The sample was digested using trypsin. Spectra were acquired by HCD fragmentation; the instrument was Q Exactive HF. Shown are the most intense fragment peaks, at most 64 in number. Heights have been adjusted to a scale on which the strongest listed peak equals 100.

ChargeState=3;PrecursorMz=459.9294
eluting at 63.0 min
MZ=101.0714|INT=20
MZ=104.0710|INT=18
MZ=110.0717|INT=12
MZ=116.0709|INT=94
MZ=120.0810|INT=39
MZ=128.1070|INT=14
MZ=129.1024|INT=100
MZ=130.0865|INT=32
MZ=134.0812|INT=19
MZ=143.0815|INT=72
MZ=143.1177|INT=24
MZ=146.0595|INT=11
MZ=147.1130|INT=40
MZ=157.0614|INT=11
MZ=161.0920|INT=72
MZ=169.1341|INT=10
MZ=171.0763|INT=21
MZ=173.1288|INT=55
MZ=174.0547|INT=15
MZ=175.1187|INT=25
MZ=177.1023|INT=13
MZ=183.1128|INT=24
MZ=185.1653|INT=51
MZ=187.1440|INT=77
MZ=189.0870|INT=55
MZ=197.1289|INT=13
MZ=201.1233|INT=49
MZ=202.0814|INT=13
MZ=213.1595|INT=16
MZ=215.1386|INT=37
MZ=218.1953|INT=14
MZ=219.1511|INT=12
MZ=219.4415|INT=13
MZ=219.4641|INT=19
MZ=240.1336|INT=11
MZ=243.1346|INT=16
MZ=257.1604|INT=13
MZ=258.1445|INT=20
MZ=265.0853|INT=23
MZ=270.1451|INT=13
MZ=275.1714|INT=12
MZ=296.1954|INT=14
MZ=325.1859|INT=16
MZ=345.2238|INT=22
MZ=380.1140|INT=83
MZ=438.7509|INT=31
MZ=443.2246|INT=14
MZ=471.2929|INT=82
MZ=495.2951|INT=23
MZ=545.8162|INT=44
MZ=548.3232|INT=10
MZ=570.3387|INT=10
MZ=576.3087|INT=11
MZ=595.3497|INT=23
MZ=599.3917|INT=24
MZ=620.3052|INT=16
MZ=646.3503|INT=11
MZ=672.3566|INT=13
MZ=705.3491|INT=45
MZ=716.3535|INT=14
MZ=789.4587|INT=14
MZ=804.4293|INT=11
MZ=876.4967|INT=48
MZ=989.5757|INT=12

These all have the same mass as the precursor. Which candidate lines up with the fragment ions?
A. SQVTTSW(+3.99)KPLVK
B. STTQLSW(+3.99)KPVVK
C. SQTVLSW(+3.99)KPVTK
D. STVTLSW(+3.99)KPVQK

D fits best.

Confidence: probable, 90%
Annotated peaks: Imm-Q (101.0714), y1-H2O (129.1024), y1-NH3 (130.0865), y1 (147.1130), a2 (161.0920), b2-H2O (171.0763), b2 (189.0870), y2-H2O (257.1604), y2-NH3 (258.1445), b3-H2O (270.1451), y2 (275.1714), int. PVQ (325.1859), y7^2+ (438.7509), y4 (471.2929), y8^2+ (495.2951), y9^2+ (545.8162), y10^2+ (595.3497), y5 (599.3917), y6 (789.4587), y7 (876.4967), y8 (989.5757)